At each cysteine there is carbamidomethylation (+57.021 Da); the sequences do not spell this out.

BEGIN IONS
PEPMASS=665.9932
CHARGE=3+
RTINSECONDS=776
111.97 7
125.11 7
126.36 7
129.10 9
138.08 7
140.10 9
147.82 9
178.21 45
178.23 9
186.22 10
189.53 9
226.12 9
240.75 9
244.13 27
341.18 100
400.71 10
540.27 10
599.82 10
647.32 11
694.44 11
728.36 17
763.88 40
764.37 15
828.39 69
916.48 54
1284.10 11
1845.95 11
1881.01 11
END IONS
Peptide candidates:
* RHLATHAEPGQEQAEPPQ [90%]
Mods: none; Precursor mass error: +1.0 ppm; Matched intensity: 61%; Bonds covered: 6 of 17; Neutral mass: 1994.958 Da; Peptide ends: one end was not made by the enzyme
Peak identities: [(341.18, "y(3)+"), (828.39, "b(15)++"), (916.48, "b(8)+"), (763.88, "b(14)++"), (244.13, "y(2)+"), (728.36, "b(13)++"), (764.37, "b(14)++ M+1"), (599.82, "b(11)++"), (226.12, "y(2)-H2O+")]

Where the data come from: Sample conditions: run type: standard; material: synthetic tryptic peptide pool. Mass spectrometer: Orbitrap Fusion ETD. Fragmentation method: HCD. The sample consists of synthetic peptides.